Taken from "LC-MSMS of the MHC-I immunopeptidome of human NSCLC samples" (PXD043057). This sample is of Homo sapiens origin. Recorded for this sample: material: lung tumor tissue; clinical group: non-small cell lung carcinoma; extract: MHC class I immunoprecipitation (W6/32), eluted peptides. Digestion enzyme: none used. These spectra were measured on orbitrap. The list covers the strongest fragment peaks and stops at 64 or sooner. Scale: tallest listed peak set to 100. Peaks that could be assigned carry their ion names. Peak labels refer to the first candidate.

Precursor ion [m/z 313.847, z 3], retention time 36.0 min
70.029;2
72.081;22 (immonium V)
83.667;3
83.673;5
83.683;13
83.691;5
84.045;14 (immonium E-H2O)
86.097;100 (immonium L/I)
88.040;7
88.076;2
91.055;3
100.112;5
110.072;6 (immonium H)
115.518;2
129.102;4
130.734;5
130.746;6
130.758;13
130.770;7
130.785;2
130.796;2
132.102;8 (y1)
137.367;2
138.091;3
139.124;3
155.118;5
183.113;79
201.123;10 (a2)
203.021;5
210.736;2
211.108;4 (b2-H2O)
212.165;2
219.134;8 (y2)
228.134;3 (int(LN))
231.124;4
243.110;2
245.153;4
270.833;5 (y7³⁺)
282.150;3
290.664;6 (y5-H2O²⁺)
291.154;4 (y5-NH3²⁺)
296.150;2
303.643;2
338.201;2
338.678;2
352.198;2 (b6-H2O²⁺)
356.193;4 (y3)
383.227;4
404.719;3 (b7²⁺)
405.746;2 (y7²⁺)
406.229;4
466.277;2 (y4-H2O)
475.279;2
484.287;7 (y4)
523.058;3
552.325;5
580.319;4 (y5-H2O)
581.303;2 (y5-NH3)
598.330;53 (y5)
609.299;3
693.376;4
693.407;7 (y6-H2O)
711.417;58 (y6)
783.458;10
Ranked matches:
* EVLNKHSL (0.99)
Mods: none; Elemental formula: C41H70N12O13; Bonds covered: 7 of 7; Protein match: Heterogeneous nuclear ribonucleoprotein M (HNRNPM, P52272); Species: Homo sapiens